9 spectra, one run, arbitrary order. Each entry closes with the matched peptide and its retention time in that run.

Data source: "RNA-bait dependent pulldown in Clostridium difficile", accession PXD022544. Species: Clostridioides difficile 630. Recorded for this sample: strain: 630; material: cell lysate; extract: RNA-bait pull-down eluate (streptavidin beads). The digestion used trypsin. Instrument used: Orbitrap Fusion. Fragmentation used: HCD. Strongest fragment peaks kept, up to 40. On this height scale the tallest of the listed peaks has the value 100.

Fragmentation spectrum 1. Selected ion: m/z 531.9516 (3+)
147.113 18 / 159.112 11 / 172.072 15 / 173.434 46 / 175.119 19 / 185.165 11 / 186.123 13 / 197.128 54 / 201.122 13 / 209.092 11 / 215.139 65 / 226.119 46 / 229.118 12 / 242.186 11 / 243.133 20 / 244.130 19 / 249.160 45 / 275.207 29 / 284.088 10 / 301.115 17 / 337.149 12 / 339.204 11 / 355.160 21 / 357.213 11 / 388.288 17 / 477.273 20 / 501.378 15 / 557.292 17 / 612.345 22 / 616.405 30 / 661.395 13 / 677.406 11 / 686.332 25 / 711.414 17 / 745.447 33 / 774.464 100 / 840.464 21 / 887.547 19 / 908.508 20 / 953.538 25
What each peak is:
| m/z | ion |
|---|---|
| 147.11 | y1 |
| 275.21 | y2 |
| 388.29 | y3 |
| 501.38 | y4 |
| 616.41 | y5 |
| 745.45 | y6 |
| 908.51 | y7 |
| 244.13 | b2 |
| 357.21 | b3 |
| 557.29 | b5 |
| 686.33 | b6 |
| 226.12 | b2-H2O |
| 339.20 | b3-H2O |
Top hit: DKIEAEYEDLIKK
Estimated confidence: very strong
Retention time: 27.0 min

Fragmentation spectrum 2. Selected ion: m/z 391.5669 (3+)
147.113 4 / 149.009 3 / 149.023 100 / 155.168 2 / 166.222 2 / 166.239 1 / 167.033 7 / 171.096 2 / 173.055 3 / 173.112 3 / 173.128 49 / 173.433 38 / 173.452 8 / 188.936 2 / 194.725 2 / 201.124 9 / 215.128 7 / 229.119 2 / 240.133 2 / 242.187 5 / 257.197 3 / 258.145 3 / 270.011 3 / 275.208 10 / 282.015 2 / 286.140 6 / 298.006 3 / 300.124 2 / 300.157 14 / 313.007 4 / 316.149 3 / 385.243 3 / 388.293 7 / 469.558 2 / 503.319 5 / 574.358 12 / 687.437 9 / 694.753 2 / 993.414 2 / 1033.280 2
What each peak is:
| m/z | ion |
|---|---|
| 147.11 | y1 |
| 275.21 | y2 |
| 388.29 | y3 |
| 503.32 | y4 |
| 574.36 | y5 |
| 687.44 | y6 |
| 201.12 | b2 |
| 316.15 | b3 |
| 257.20 | y2-H2O |
| 173.13 | a2 |
| 286.14 | int LDG |
| 300.16 | int IAD |
Top hit: SLDGIIADLKK
Estimated confidence: very strong
Retention time: 30.6 min

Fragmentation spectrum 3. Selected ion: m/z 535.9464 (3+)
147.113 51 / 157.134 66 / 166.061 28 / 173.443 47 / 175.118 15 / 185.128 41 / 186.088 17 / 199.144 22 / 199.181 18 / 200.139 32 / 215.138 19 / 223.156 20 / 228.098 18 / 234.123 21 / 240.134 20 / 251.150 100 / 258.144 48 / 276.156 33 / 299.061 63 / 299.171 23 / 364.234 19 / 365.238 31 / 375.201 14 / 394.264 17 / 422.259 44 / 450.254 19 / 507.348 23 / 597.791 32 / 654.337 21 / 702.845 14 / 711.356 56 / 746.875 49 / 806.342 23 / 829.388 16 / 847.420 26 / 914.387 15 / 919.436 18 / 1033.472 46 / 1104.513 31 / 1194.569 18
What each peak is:
| m/z | ion |
|---|---|
| 147.11 | y1 |
| 276.16 | y2 |
| 1194.57 | y9 |
| 597.79 | y9++ |
| 654.34 | y10++ |
| 711.36 | y11++ |
| 746.88 | y12++ |
| 185.13 | b2 |
| 299.17 | b3 |
| 258.14 | y2-H2O |
| 702.85 | y11-NH3++ |
| 157.13 | a2 |
Top hit: LANLYNRENEIEK
Estimated confidence: very strong
Retention time: 22.5 min

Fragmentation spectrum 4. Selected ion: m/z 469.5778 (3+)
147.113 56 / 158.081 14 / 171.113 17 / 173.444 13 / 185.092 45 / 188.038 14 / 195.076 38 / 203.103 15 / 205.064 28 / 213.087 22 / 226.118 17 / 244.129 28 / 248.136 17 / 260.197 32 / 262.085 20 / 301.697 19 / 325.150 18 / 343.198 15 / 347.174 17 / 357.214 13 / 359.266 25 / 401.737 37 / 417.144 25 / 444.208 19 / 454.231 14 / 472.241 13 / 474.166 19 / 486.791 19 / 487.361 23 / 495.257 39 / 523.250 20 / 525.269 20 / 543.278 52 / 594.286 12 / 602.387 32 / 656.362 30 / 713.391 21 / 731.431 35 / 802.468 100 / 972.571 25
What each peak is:
| m/z | ion |
|---|---|
| 147.11 | y1 |
| 260.20 | y2 |
| 359.27 | y3 |
| 487.36 | y4 |
| 602.39 | y5 |
| 301.70 | y5++ |
| 731.43 | y6 |
| 802.47 | y7 |
| 401.74 | y7++ |
| 972.57 | y9 |
| 486.79 | y9++ |
| 357.21 | y6-H2O++ |
| 213.09 | b2-H2O |
| 417.14 | b4-H2O |
| 474.17 | b5-H2O |
| 203.10 | a2 |
| 171.11 | int GI |
| 205.06 | int GM[+15.9949] |
| 244.13 | int DK |
| 262.09 | int GM[+15.9949]G |
| 343.20 | int DKV |
| 444.21 | int AEDK |
| 472.24 | int EDKV |
Top hit: ETGM[+15.9949]GIAEDKVIK
Estimated confidence: very strong
Retention time: 21.0 min

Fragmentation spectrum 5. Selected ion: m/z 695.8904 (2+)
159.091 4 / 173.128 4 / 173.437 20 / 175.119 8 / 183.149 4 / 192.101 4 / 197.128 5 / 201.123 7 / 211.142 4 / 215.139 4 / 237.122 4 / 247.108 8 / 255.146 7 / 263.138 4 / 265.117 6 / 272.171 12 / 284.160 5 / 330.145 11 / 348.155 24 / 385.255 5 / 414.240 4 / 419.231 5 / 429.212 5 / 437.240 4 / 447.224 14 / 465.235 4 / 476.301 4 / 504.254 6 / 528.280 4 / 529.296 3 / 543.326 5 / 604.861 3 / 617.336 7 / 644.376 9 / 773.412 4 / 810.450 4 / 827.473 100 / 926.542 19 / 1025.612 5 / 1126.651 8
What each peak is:
| m/z | ion |
|---|---|
| 175.12 | y1 |
| 504.25 | y5 |
| 617.34 | y6 |
| 827.47 | y8 |
| 414.24 | y8++ |
| 926.54 | y9 |
| 1025.61 | y10 |
| 1126.65 | y11 |
| 265.12 | b2 |
| 465.24 | b4 |
| 810.45 | y8-NH3 |
| 247.11 | b2-H2O |
| 348.16 | b3-H2O |
| 237.12 | a2 |
| 437.24 | a4 |
| 173.13 | int TV-CO |
| 183.15 | int PI-CO |
| 197.13 | int VP |
| 201.12 | int TV |
| 211.14 | int PI |
Top hit: YTTVVPILGSGQR
Estimated confidence: very strong
Retention time: 30.4 min

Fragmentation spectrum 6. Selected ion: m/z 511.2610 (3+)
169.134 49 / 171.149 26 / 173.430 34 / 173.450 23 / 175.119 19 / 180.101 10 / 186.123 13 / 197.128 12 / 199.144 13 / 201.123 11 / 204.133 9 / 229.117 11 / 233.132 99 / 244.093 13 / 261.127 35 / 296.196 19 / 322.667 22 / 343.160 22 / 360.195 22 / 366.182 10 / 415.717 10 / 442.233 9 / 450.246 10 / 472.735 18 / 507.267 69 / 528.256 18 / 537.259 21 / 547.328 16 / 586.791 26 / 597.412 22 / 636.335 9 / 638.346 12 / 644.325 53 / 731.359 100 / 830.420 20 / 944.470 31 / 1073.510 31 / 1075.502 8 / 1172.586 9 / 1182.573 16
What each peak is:
| m/z | ion |
|---|---|
| 175.12 | y1 |
| 450.25 | y4 |
| 507.27 | y5 |
| 644.33 | y6 |
| 322.67 | y6++ |
| 731.36 | y7 |
| 366.18 | y7++ |
| 830.42 | y8 |
| 415.72 | y8++ |
| 944.47 | y9 |
| 472.74 | y9++ |
| 1073.51 | y10 |
| 537.26 | y10++ |
| 1172.59 | y11 |
| 586.79 | y11++ |
| 261.13 | b2 |
| 360.20 | b3 |
| 528.26 | y10-H2O++ |
| 197.13 | b2-CH4SO |
| 296.20 | b3-CH4SO |
| 638.35 | b6-CH4SO |
| 233.13 | a2 |
| 171.15 | int VV-CO |
| 199.14 | int VV |
| 201.12 | int VE-CO |
| 229.12 | int VE |
| 244.09 | int EN |
| 343.16 | int VEN |
Top hit: M[+15.9949]LVVENVSHGFGAR
Estimated confidence: very strong
Retention time: 25.6 min

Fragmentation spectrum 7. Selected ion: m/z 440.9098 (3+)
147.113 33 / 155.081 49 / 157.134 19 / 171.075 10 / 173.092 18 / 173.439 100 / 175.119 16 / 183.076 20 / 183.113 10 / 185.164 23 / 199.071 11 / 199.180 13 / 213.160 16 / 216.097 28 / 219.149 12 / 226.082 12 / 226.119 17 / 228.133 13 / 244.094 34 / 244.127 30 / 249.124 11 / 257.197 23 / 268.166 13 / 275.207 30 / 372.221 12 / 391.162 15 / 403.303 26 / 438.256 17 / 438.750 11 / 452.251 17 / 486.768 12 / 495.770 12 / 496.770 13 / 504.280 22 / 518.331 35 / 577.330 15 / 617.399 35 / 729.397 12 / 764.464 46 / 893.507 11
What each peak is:
| m/z | ion |
|---|---|
| 147.11 | y1 |
| 275.21 | y2 |
| 403.30 | y3 |
| 518.33 | y4 |
| 617.40 | y5 |
| 764.46 | y6 |
| 893.51 | y7 |
| 504.28 | y8++ |
| 257.20 | y2-H2O |
| 438.26 | y7-H2O++ |
| 438.75 | y7-NH3++ |
| 495.77 | y8-NH3++ |
| 183.08 | b2-H2O |
| 173.09 | a2 |
| 372.22 | int DKK |
| 391.16 | int NEF |
Top hit: EAINEFVDKKK
Estimated confidence: very strong
Retention time: 20.9 min

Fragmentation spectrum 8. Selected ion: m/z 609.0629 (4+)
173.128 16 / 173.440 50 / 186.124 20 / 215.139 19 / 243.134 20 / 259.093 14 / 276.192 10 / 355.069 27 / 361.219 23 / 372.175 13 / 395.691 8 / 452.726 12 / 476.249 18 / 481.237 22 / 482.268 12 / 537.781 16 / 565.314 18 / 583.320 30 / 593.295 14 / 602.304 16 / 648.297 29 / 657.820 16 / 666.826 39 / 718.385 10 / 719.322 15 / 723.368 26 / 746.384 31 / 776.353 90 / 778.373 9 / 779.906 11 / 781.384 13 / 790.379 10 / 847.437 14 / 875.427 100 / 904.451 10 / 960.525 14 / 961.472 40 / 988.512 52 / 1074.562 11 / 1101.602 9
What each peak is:
| m/z | ion |
|---|---|
| 361.22 | y3 |
| 476.25 | y4 |
| 648.30 | y6 |
| 719.32 | y7 |
| 776.35 | y8 |
| 904.45 | y9 |
| 452.73 | y9++ |
| 961.47 | y10 |
| 481.24 | y10++ |
| 1074.56 | y11 |
| 537.78 | y11++ |
| 602.30 | y12++ |
| 666.83 | y13++ |
| 723.37 | y14++ |
| 779.91 | y15++ |
| 482.27 | b4 |
| 583.32 | b5 |
| 746.38 | b6 |
| 875.43 | b7 |
| 988.51 | b8 |
| 1101.60 | b9 |
| 593.30 | y12-H2O++ |
| 657.82 | y13-H2O++ |
| 565.31 | b5-H2O |
| 718.39 | a6 |
| 847.44 | a7 |
| 186.12 | int GK |
| 215.14 | int EL-CO |
| 243.13 | int EL |
| 259.09 | int EE |
| 372.18 | int LEE |
Top hit: RPEVTYELLEELGKGAGDDVSR
Estimated confidence: very strong
Retention time: 31.9 min

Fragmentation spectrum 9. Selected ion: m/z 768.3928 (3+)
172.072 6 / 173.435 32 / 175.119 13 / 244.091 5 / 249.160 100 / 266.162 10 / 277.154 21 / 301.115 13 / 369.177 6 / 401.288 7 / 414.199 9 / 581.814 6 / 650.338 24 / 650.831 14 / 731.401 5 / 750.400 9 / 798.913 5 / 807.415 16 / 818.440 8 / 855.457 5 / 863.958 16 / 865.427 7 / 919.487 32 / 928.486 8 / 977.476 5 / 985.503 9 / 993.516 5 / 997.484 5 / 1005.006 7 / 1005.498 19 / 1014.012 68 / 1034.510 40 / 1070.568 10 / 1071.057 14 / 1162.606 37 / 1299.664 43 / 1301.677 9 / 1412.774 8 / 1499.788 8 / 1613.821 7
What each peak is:
| m/z | ion |
|---|---|
| 175.12 | y1 |
| 401.29 | y3 |
| 731.40 | y6 |
| 818.44 | y7 |
| 919.49 | y8 |
| 1034.51 | y9 |
| 1162.61 | y10 |
| 581.81 | y10++ |
| 1299.66 | y11 |
| 650.34 | y11++ |
| 1412.77 | y12 |
| 1499.79 | y13 |
| 750.40 | y13++ |
| 1613.82 | y14 |
| 807.42 | y14++ |
| 863.96 | y15++ |
| 928.49 | y16++ |
| 985.50 | y17++ |
| 1014.01 | y18++ |
| 1070.57 | y19++ |
| 277.15 | b2 |
| 798.91 | y14-NH3++ |
| 855.46 | y15-NH3++ |
| 1005.01 | y18-H2O++ |
| 1005.50 | y18-NH3++ |
| 249.16 | a2 |
| 172.07 | int GN |
| 244.09 | int NE |
| 266.16 | int HK |
| 301.12 | int GNE |
| 414.20 | int LGNE |
Top hit: YLGNEINSIHKDTSNSELIR
Estimated confidence: very strong
Retention time: 24.9 min